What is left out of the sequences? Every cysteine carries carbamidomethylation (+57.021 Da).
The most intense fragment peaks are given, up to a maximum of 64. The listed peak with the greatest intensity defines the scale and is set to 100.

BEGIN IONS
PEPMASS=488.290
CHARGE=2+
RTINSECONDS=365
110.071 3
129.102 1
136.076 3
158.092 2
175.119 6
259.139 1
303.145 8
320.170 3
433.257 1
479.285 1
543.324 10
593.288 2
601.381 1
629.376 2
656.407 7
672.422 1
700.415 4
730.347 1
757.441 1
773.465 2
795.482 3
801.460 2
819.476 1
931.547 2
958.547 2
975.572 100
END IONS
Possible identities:
  YRLPVATR, probability 99%
PTMs: none; Share of listed intensity explained: 92%; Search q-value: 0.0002; Residues whose order the peaks leave open: Y1-R2, P4-V5
Interpreted peaks:
* 175.119 = y1+
* 543.324 = y5+
* 656.407 = y6+
* 320.170 = b2+
* 433.257 = b3+
* 629.376 = b5+
* 700.415 = b6+
* 801.460 = b7+
* 158.092 = y1-NH3+
* 259.139 = y2-NH3+
* 795.482 = y7-NH3+
* 303.145 = b2-NH3+
* 601.381 = a5+
* 672.422 = a6+
* 773.465 = a7+
* 479.285 = p-H2O++
* 975.572 = p+
* 136.076 = Imm-Y

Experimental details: Cleavage enzyme: trypsin. Instrument for these spectra: Orbitrap Fusion Lumos.